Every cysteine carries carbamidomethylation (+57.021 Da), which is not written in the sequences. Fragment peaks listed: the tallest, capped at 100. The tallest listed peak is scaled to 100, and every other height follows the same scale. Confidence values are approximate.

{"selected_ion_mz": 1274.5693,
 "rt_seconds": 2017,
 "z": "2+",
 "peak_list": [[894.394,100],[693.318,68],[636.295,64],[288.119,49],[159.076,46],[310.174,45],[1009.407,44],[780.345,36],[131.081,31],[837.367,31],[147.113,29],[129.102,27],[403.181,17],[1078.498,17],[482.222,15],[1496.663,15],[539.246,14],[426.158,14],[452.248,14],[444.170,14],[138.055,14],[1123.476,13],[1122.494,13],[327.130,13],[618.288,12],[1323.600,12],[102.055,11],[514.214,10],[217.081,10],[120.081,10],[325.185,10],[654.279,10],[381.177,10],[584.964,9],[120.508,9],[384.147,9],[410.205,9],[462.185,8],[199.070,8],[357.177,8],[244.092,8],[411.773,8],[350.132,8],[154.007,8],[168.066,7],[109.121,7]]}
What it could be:
#1 SAESSLDFSQSSSLLN(deam)GGSGPGGDYK (99%)
Elemental formula: C106H162N28O45 | Precursor mass error: -0.3 ppm | Intensity explained: 80% | Protein: Neurofilament medium polypeptide (NEFM, P07197) | Protein positions: 70-95 | Taxon: Homo sapiens | Precursor neutral mass: 2547.124 Da
Peak identities: 147.11 is y1 | 310.17 is y2 | 482.22 is y4 | 539.25 is y5 | 636.30 is y6 | 693.32 is y7 | 780.35 is y8 | 894.39 is y10 | 1009.41 is y11 | 1122.49 is y12 | 618.29 is y13++ | 1496.66 is y16 | 159.08 is b2 | 288.12 is b3 | 462.19 is b5 | 837.37 is b8 | 129.10 is y1-H2O | 1078.50 is y22-H2O++ | 444.17 is b5-H2O | 131.08 is a2 | 199.07 is internal ES-H2O | 217.08 is internal ES | 327.13 is internal PGGD | 350.13 is internal DFS | 403.18 is internal SSLD | 102.06 is Imm-E | 120.08 is Imm-F

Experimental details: Species of origin: Homo sapiens. Sample conditions: run type: fraction series; material: post-mortem brain tissue; clinical group: dementia; fraction: ERLIC fraction 14. Fragmented by HCD.